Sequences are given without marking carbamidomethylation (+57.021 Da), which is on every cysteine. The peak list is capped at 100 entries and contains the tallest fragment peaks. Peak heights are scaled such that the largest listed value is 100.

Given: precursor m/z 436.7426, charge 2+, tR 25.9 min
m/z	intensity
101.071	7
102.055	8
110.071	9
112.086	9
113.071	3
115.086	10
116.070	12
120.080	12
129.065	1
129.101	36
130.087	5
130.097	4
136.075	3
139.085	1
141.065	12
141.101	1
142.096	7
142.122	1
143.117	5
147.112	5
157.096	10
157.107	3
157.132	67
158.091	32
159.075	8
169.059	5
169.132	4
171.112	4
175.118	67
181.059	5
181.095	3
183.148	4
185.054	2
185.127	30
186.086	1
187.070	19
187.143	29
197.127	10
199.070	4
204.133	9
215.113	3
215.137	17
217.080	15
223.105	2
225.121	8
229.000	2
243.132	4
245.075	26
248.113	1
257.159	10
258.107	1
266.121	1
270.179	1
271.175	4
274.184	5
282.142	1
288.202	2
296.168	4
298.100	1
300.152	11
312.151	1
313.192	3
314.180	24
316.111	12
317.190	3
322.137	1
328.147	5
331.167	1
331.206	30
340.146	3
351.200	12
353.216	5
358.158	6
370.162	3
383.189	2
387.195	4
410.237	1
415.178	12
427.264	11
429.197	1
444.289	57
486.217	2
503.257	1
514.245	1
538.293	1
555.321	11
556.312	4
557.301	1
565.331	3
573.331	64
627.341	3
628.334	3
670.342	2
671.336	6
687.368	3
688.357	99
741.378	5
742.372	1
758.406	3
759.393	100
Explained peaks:
m/z 175.118: y1 +R
m/z 274.184: y2 +V
m/z 331.206: y3 +G
m/z 444.289: y4 +L
m/z 573.331: y5 +E
m/z 688.357: y6 +D
m/z 759.393: y7 +A
m/z 185.127: b2 +IA
m/z 300.152: b3 +D
m/z 429.197: b4 +E
m/z 157.107: y1-18
m/z 158.091: y1-17
m/z 257.159: y2-17
m/z 314.180: y3-17
m/z 427.264: y4-17
m/z 555.321: y5-18
m/z 670.342: y6-18
m/z 671.336: y6-17
m/z 741.378: y7-18
m/z 742.372: y7-17
m/z 282.142: b3-18
m/z 157.132: a2
m/z 129.101: int GV-28
m/z 143.117: int LG-28
m/z 157.096: int GV
m/z 159.075: int AD-28
m/z 171.112: int LG
m/z 187.070: int AD
m/z 215.137: int EL-28
m/z 217.080: int DE-28
m/z 225.121: int EL-18
m/z 243.132: int EL
m/z 245.075: int DE
m/z 270.179: int LGV
m/z 298.100: int ADE-18
m/z 316.111: int ADE
m/z 340.146: int DEL-18
m/z 358.158: int DEL
m/z 415.178: int DELG
m/z 102.055: imm E
m/z 112.086: imm R-17
Proposed peptides:
1. IADELGVR [firm, 99%]
Calculated mass: 871.4763 Da
Error: -6.5 ppm
Cleavages seen: 7 of 7
Protein: Transcriptional accessory protein (SCO6743, Q9X7P9)
Position in protein: 13-20

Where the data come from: This one is from Streptomyces coelicolor A3(2). The sample: strain: A3(2); material: 70S ribosome fraction; genotype: wild type; treatment: untreated. Digestion was done with trypsin. The spectra come from Q Exactive, and fragmentation was by HCD.